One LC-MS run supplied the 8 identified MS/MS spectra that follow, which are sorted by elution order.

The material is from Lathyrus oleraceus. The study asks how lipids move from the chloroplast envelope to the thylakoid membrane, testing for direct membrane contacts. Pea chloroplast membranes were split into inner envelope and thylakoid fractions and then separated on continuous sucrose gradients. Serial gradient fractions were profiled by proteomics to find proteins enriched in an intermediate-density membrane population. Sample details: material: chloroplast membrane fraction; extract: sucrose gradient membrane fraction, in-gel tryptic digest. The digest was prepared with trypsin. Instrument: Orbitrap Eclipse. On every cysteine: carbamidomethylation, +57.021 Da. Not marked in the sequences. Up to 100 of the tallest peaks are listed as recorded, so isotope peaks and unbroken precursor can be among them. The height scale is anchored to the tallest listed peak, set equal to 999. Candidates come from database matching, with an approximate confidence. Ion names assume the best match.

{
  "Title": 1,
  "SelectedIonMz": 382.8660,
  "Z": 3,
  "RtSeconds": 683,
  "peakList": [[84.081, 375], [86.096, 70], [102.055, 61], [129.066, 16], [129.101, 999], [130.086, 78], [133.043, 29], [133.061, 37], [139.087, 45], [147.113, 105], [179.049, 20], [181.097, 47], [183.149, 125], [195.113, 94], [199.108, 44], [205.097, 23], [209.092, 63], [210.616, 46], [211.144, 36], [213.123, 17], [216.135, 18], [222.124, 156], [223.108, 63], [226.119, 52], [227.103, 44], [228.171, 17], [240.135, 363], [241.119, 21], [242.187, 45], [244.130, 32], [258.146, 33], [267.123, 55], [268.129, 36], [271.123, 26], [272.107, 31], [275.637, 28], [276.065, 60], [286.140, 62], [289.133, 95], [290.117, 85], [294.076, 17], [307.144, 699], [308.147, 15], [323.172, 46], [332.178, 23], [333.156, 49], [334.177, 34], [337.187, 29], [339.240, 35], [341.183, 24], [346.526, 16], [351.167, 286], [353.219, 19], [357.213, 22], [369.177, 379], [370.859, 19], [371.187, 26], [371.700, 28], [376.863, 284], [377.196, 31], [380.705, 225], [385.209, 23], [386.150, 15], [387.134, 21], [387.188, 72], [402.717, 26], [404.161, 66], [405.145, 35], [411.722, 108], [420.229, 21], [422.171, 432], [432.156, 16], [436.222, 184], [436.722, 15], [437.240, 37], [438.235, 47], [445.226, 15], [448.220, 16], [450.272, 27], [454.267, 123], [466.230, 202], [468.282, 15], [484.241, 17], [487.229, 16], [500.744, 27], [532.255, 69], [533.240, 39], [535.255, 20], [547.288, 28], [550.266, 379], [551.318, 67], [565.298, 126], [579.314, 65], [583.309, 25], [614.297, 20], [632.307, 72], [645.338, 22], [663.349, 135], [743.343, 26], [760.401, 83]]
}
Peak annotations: 129.101 -> y1-H2O | 307.144 -> y2 | 422.171 -> y3 | 369.177 -> b3-H2O | 550.266 -> y4 | 84.081 -> K-NH3 immonium | 240.135 -> b2-H2O | 376.863 -> parent-H2O^3 | 380.705 -> y6^2 | 466.230 -> b4-H2O | 436.222 -> y7-H2O^2 | 663.349 -> y5 | 183.149 -> int PL-CO | 454.267 -> int PLKD | 411.722 -> b7-H2O^2 | 147.113 -> y1 | 289.133 -> y2-H2O | 290.117 -> y2-NH3 | 760.401 -> y6 | 130.086 -> y1-NH3 | 387.188 -> b3 | 86.096 -> L/I immonium | 532.255 -> y4-H2O | 404.161 -> y3-H2O | 579.314 -> b5-H2O | 209.092 -> int EP-H2O | 102.055 -> a1 | 276.065 -> int DC | 267.123 -> y4-NH3^2 | 323.172 -> y5-H2O^2 | 242.187 -> int LK | 227.103 -> int EP | 199.108 -> int EP-CO | 533.240 -> y4-NH3 | 211.144 -> int PL | 339.240 -> int PLK | 405.145 -> y3-NH3 | 258.146 -> b2 | 244.130 -> int KD | 377.196 -> parent-H2O^3 M+1 | 133.043 -> C(cam) immonium | 275.637 -> y4^2 | 371.700 -> y6-H2O^2 | 500.744 -> b8^2 | 332.178 -> y5^2 | 645.338 -> y5-H2O | 357.213 -> int LKD | 241.119 -> b2-NH3 | 614.297 -> int PLKDC | 216.135 -> int KD-CO | 484.241 -> b4 | 468.282 -> int KEPL | 436.722 -> y7-H2O^2 M+1 | 445.226 -> y7^2 | 308.147 -> y2 M+1
Best match: EKEPLKDCK (confidence 99%)
Calculated monoisotopic mass: 1145.5751 Da
Precursor neutral mass: 1145.576 Da

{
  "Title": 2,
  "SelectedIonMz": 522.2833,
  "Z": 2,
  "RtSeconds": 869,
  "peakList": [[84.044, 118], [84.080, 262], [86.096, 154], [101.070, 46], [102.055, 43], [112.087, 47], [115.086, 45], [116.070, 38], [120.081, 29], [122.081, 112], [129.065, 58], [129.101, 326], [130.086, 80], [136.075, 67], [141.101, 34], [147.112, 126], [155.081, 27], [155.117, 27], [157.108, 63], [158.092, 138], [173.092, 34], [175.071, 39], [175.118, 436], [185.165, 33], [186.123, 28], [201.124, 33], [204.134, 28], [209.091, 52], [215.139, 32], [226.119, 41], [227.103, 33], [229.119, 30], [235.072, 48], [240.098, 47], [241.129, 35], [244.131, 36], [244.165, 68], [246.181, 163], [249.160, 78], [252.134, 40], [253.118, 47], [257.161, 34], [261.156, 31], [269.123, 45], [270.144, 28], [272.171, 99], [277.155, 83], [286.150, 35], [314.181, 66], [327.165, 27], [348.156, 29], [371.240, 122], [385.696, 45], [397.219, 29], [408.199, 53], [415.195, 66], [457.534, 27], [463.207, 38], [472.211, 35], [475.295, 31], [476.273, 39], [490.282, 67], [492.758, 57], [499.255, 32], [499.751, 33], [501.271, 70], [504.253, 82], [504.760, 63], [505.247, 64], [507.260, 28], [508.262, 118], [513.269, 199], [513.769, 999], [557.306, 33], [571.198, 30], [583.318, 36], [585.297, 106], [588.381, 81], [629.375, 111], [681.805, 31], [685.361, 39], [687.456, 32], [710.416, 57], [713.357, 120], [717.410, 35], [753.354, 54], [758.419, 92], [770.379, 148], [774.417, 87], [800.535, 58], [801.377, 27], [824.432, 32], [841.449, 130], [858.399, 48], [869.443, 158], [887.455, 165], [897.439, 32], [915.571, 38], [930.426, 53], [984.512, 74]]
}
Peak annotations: 513.769 -> parent-NH3^2 | 175.118 -> y1 | 513.269 -> parent-H2O^2 | 887.455 -> y8 | 869.443 -> b8 | 86.096 -> L/I immonium | 770.379 -> b7 | 158.092 -> y1-NH3 | 841.449 -> a8 | 713.357 -> b6 | 84.044 -> E-H2O immonium | 629.375 -> y6 | 585.297 -> b5 | 758.419 -> y7 | 314.181 -> y3-NH3 | 415.195 -> b3 | 157.108 -> y1-H2O | 753.354 -> b7-NH3 | 112.087 -> R-NH3 immonium | 101.070 -> Q immonium | 385.696 -> b7^2 | 269.123 -> b2-NH3 | 102.055 -> E immonium | 685.361 -> a6 | 286.150 -> b2 | 472.211 -> b4 | 257.161 -> y2-NH3 | 557.306 -> a5
Best match: REEGLQGVR (confidence 99%)
Calculated monoisotopic mass: 1042.5520 Da
Precursor neutral mass: 1042.552 Da

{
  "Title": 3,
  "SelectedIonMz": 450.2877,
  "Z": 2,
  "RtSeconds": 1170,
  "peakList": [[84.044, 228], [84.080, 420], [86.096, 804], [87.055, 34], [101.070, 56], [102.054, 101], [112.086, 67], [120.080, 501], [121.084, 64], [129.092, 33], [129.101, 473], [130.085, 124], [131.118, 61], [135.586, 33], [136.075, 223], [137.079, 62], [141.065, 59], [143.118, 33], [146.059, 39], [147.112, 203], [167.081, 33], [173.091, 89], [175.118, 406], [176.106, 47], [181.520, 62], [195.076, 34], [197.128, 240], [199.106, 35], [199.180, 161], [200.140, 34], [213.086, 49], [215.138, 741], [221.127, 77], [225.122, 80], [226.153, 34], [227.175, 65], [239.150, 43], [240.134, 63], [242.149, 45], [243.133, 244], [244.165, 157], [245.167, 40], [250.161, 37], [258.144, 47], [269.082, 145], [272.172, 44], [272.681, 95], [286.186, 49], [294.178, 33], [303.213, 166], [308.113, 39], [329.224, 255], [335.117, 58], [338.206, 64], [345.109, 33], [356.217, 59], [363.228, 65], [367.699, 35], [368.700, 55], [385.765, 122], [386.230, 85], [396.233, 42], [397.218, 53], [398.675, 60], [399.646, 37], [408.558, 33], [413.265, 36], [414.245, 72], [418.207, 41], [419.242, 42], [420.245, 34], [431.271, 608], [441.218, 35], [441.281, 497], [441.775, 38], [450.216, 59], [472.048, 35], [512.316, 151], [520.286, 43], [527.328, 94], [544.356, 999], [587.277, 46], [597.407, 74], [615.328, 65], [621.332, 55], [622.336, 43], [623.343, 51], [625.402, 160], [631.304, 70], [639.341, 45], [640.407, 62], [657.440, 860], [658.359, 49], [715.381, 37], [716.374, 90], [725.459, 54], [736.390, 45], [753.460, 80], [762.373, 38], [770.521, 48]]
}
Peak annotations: 544.356 -> y4 | 657.440 -> y5 | 86.096 -> L/I immonium | 215.138 -> a2 | 431.271 -> y3 | 441.281 -> parent-H2O^2 | 84.080 -> K-NH3 immonium | 175.118 -> y1 | 329.224 -> y5^2 | 243.133 -> b2 | 84.044 -> E-H2O immonium | 303.213 -> y2 | 199.180 -> int LL-CO | 385.765 -> y6^2 | 102.054 -> a1 | 272.681 -> y4^2 | 527.328 -> y4-NH3 | 225.122 -> b2-H2O | 414.245 -> y3-NH3 | 112.086 -> R-NH3 immonium | 363.228 -> b6^2 | 227.175 -> int LL | 338.206 -> b3-H2O | 640.407 -> y5-NH3 | 356.217 -> b3 | 101.070 -> Q immonium | 725.459 -> b6 | 286.186 -> y2-NH3 | 770.521 -> y6 | 242.149 -> int LQ | 441.775 -> parent-NH3^2
Best match: ELLLQKR (confidence 99%)
Calculated monoisotopic mass: 898.5600 Da
Precursor neutral mass: 898.561 Da

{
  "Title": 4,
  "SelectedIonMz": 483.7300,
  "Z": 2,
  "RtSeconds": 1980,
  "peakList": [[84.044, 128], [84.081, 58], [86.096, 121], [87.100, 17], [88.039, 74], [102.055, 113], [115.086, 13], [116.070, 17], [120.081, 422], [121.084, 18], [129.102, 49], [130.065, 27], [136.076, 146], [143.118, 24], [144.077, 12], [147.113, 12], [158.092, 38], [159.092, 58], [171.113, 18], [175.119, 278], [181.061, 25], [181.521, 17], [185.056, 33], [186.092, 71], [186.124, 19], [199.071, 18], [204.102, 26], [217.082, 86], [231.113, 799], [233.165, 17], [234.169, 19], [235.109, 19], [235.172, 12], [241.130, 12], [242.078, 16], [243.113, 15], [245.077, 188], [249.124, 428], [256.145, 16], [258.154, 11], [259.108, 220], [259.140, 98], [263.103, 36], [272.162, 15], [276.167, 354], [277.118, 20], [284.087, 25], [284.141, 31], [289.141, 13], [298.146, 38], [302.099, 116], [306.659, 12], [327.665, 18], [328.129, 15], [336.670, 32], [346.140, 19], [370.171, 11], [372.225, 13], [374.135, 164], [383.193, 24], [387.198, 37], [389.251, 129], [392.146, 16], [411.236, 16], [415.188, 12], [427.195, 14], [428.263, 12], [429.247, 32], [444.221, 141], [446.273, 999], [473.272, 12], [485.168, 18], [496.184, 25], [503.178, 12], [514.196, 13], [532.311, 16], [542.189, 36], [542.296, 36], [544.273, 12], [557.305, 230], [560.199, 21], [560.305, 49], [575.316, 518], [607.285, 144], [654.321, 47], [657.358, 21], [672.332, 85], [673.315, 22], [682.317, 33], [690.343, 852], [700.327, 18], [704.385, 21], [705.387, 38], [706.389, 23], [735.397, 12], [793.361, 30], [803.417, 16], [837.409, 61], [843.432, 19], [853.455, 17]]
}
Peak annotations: 446.273 -> y4 | 690.343 -> y6 | 575.316 -> y5 | 249.124 -> a2 | 120.081 -> F immonium | 276.167 -> y2 | 175.119 -> y1 | 557.305 -> y5-H2O | 259.108 -> b2-H2O | 245.077 -> int DE | 374.135 -> b3-H2O | 389.251 -> y3 | 84.044 -> E-H2O immonium | 86.096 -> L/I immonium | 302.099 -> int DEG | 102.055 -> a1 | 259.140 -> y2-NH3 | 217.082 -> int DE-CO | 672.332 -> y6-H2O | 88.039 -> D immonium | 837.409 -> y7 | 158.092 -> y1-NH3 | 263.103 -> int FD | 336.670 -> y6-H2O^2 | 429.247 -> y4-NH3 | 284.087 -> int DEG-H2O | 143.118 -> int GL-CO | 673.315 -> y6-NH3 | 560.199 -> b5-H2O | 277.118 -> b2 | 235.109 -> int FD-CO | 171.113 -> int GL | 121.084 -> F immonium M+1 | 87.100 -> L/I immonium M+1 | 392.146 -> b3 | 272.162 -> int GLT | 372.225 -> y3-NH3 | 503.178 -> b4-H2O | 428.263 -> y4-H2O | 258.154 -> y2-H2O
Best match: EFDEGLTR (confidence 99%)
Calculated monoisotopic mass: 965.4454 Da
Precursor neutral mass: 965.445 Da
Probable second peptide in the scan: KVSSASPWYGPDR, charge 3, m/z 483.91; its peaks: 387.198 -> y3 | 444.221 -> y4 | 473.272 -> b5 | 560.305 -> b6 | 607.285 -> y5 | 657.358 -> b7 | 793.361 -> y6 | 843.432 -> b8

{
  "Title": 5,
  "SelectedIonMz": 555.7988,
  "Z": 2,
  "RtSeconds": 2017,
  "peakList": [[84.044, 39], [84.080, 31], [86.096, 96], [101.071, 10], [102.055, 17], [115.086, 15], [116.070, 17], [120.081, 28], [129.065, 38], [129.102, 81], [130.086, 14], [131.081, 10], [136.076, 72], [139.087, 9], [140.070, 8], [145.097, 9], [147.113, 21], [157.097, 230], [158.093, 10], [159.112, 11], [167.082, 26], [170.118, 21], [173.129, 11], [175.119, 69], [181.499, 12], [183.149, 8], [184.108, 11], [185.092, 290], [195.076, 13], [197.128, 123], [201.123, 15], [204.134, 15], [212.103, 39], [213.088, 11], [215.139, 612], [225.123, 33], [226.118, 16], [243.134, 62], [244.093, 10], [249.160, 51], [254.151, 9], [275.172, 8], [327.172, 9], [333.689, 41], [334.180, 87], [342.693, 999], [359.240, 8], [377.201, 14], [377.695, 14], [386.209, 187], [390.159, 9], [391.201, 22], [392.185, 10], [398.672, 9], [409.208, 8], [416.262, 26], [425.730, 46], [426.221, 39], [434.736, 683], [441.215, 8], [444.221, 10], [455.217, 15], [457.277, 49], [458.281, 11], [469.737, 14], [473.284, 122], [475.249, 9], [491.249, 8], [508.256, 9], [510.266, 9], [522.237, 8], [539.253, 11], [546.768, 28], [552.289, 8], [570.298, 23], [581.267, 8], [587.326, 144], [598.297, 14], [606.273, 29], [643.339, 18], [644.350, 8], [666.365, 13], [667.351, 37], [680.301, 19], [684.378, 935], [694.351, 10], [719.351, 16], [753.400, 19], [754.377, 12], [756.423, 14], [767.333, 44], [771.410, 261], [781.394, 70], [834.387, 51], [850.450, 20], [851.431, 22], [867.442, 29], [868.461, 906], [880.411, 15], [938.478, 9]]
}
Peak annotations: 342.693 -> y7^2 | 684.378 -> y7 | 868.461 -> y9 | 434.736 -> y9^2 | 215.139 -> a2 | 185.092 -> int PS | 771.410 -> y8 | 157.097 -> int PS-CO | 386.209 -> y8^2 | 587.326 -> y6 | 473.284 -> y5 | 86.096 -> L/I immonium | 334.180 -> y7-NH3^2 | 175.119 -> y1 | 243.134 -> b2 | 425.730 -> y9-H2O^2 | 212.103 -> int PN | 426.221 -> y9-NH3^2 | 84.044 -> E-H2O immonium | 129.065 -> int GA | 667.351 -> y7-NH3 | 225.123 -> b2-H2O | 416.262 -> y4 | 167.082 -> int PS-H2O | 570.298 -> y6-NH3 | 851.431 -> y9-NH3 | 850.450 -> y9-H2O | 753.400 -> y8-H2O | 102.055 -> a1 | 377.695 -> y8-NH3^2 | 377.201 -> y8-H2O^2 | 754.377 -> y8-NH3 | 184.108 -> int PN-CO | 101.071 -> int GA-CO | 158.093 -> y1-NH3 | 510.266 -> int PNGGAI | 359.240 -> y3 | 409.208 -> b4-H2O
Best match: EIPSPNGGAIR (confidence 99%)
Calculated monoisotopic mass: 1109.5829 Da
Precursor neutral mass: 1109.583 Da

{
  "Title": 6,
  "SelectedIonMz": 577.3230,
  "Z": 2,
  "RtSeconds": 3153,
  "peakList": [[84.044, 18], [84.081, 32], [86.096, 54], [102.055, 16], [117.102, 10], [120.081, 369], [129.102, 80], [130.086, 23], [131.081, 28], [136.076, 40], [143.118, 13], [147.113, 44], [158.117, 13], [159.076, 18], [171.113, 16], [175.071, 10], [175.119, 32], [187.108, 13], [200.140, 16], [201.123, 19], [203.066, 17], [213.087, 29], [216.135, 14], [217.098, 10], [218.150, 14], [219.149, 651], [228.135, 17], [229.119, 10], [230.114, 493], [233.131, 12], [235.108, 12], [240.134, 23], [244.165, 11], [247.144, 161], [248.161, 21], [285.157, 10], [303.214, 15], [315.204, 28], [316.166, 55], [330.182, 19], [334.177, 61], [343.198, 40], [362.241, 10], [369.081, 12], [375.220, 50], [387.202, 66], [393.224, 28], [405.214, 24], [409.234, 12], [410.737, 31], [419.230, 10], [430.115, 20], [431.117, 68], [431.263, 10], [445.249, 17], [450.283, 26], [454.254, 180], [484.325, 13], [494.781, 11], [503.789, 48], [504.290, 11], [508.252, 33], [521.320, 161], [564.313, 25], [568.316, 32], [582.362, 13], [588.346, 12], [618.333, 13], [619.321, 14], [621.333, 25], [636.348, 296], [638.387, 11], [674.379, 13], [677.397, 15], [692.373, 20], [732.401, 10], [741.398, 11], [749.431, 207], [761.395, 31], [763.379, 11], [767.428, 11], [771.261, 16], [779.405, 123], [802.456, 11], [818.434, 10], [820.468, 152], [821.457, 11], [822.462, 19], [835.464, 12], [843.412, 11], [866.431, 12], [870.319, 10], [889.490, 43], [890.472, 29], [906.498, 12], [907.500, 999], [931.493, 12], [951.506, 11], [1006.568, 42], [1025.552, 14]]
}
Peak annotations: 907.500 -> y8 | 219.149 -> a2 | 120.081 -> F immonium | 636.348 -> y5 | 749.431 -> y6 | 454.254 -> y8^2 | 247.144 -> b2 | 521.320 -> y4 | 820.468 -> y7 | 129.102 -> y1-H2O | 387.202 -> b4-H2O | 334.177 -> b3 | 316.166 -> b3-H2O | 86.096 -> L/I immonium | 375.220 -> y6^2 | 503.789 -> y9^2 | 147.113 -> y1 | 889.490 -> y8-H2O | 1006.568 -> y9 | 84.081 -> K-NH3 immonium | 568.316 -> parent-H2O^2 | 410.737 -> y7^2 | 890.472 -> y8-NH3 | 131.081 -> int SA-CO | 450.283 -> y3 | 405.214 -> b4 | 130.086 -> y1-NH3 | 201.123 -> int ID-CO | 159.076 -> int SA | 445.249 -> y8-H2O^2 | 303.214 -> y2 | 619.321 -> y5-NH3 | 187.108 -> int VS | 618.333 -> y5-H2O | 494.781 -> y9-H2O^2 | 504.290 -> y9^2 M+1 | 802.456 -> y7-H2O | 732.401 -> y6-NH3 | 229.119 -> int ID
Best match: FVSAIDAFRK (confidence 99%)
Calculated monoisotopic mass: 1152.6291 Da
Precursor neutral mass: 1152.631 Da

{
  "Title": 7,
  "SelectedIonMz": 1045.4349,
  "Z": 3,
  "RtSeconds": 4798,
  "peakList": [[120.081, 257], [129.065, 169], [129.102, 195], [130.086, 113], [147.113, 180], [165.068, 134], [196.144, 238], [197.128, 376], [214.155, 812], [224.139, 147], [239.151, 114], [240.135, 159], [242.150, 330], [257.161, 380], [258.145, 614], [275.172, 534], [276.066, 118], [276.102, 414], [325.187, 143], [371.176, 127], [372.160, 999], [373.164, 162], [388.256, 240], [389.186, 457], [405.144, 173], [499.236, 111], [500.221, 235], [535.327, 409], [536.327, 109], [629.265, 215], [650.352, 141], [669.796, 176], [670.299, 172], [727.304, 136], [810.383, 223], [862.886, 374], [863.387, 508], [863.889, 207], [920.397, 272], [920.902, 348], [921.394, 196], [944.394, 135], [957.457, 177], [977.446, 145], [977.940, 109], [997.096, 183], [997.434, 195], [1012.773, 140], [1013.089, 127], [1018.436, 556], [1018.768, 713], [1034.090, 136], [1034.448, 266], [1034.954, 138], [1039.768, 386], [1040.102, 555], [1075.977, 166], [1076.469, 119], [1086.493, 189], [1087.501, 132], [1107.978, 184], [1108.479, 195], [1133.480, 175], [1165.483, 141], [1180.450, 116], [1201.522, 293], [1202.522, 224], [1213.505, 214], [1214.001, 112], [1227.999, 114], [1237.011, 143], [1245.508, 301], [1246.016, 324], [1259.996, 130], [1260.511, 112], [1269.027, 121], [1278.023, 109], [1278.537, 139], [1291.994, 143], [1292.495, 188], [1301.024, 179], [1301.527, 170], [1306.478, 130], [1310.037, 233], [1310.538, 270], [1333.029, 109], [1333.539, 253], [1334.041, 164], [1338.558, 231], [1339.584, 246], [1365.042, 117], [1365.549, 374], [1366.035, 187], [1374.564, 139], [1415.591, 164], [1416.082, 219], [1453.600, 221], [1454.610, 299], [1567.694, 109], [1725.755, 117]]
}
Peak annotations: 372.160 -> b3-NH3 | 214.155 -> a2 | 258.145 -> y2-NH3 | 1040.102 -> parent-NH3^3 M+1 | 275.172 -> y2 | 863.387 -> y14^2 M+1 | 389.186 -> b3 | 276.102 -> int M(ox)Q | 535.327 -> y4 | 1039.768 -> parent-NH3^3 | 257.161 -> y2-H2O | 862.886 -> y14^2 | 920.902 -> y15^2 M+1 | 242.150 -> b2 | 1454.610 -> y11 M+1 | 1201.522 -> y9 | 920.397 -> y15^2 | 120.081 -> F immonium | 388.256 -> y3 | 500.221 -> b4-NH3 | 1202.522 -> y9 M+1 | 810.383 -> y6 | 1453.600 -> y11 | 629.265 -> b5-NH3 | 863.889 -> y14^2 M+2 | 129.102 -> y1-H2O | 1086.493 -> y8 | 147.113 -> y1 | 1301.024 -> y21-NH3^2 | 957.457 -> y7 | 669.796 -> y10^2 | 405.144 -> int M(ox)QE | 670.299 -> y10^2 M+1 | 1301.527 -> y21-NH3^2 M+1 | 373.164 -> b3-NH3 M+1 | 224.139 -> b2-H2O | 325.187 -> b3-CH4SO | 650.352 -> y5 | 727.304 -> y11^2 | 1087.501 -> y8 M+1 | 371.176 -> b3-H2O | 276.066 -> int CD | 130.086 -> y1-NH3 | 499.236 -> b4-H2O | 536.327 -> y4 M+1
Best match: QIM(ox)QECDM(ox)NLDGTIDHDEFCDFIQK (confidence 99%)
Calculated monoisotopic mass: 3133.2773 Da
Precursor neutral mass: 3133.283 Da

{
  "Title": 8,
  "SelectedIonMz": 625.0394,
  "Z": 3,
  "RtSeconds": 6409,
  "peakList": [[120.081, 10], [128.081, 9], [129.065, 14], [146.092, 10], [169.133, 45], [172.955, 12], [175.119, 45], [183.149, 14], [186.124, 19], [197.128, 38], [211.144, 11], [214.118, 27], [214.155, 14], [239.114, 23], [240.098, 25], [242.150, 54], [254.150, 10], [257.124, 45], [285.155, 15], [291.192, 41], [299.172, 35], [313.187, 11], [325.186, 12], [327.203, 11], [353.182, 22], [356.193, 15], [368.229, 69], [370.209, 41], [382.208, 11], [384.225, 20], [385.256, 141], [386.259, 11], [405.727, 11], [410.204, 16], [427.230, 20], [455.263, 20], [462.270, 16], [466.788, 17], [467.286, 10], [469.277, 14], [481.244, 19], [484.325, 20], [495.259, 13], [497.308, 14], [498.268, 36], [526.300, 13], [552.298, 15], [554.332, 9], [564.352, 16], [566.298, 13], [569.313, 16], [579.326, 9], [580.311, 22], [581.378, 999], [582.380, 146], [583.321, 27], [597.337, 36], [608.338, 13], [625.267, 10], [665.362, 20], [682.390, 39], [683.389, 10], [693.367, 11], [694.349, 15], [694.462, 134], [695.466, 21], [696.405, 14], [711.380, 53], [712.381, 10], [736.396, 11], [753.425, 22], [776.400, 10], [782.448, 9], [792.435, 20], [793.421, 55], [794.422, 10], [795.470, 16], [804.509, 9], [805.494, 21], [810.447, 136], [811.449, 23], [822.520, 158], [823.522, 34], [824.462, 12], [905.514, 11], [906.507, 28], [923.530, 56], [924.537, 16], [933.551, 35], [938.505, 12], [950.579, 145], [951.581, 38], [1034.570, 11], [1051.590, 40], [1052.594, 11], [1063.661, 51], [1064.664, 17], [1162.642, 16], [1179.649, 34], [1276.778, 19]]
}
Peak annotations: 581.378 -> y5 | 822.520 -> y7 | 582.380 -> y5 M+1 | 950.579 -> y8 | 385.256 -> y3 | 810.447 -> b9 | 694.462 -> y6 | 368.229 -> y3-NH3 | 923.530 -> b10 | 793.421 -> b9-NH3 | 242.150 -> b3 | 711.380 -> b8 | 1063.661 -> y9 | 257.124 -> int QQ | 175.119 -> y1 | 169.133 -> int PV-CO | 370.209 -> int LQQ | 291.192 -> y5^2 | 1051.590 -> b11 | 197.128 -> int PV | 951.581 -> y8 M+1 | 597.337 -> b7 | 498.268 -> b6 | 933.551 -> y8-NH3 | 299.172 -> b4 | 1179.649 -> b12 | 823.522 -> y7 M+1 | 906.507 -> b10-NH3 | 214.118 -> int VN | 811.449 -> b9 M+1 | 580.311 -> b7-NH3 | 695.466 -> y6 M+1 | 805.494 -> y7-NH3 | 384.225 -> int AVNV | 792.435 -> b9-H2O | 427.230 -> b5 | 455.263 -> int NVLQ | 484.325 -> y4 | 1276.778 -> y11 | 186.124 -> int VN-CO | 481.244 -> b6-NH3 | 1064.664 -> y9 M+1 | 924.537 -> b10 M+1 | 410.204 -> b5-NH3 | 564.352 -> y5-NH3 | 285.155 -> int AVN | 356.193 -> int GQAV | 694.349 -> b8-NH3 | 214.155 -> a3 | 129.065 -> b2 | 183.149 -> int LP-CO | 469.277 -> int VLQQ | 327.203 -> int NVL | 313.187 -> int VNV | 211.144 -> int LP | 693.367 -> b8-H2O | 1034.570 -> b11-NH3 | 386.259 -> y3 M+1 | 1052.594 -> b11 M+1 | 905.514 -> b10-H2O | 794.422 -> b9-NH3 M+1 | 683.389 -> a8 | 712.381 -> b8 M+1 | 579.326 -> b7-H2O | 782.448 -> a9
Best match: GALGQAVNVLQQLPVPLR (confidence 99%)
Calculated monoisotopic mass: 1872.0945 Da
Precursor neutral mass: 1872.096 Da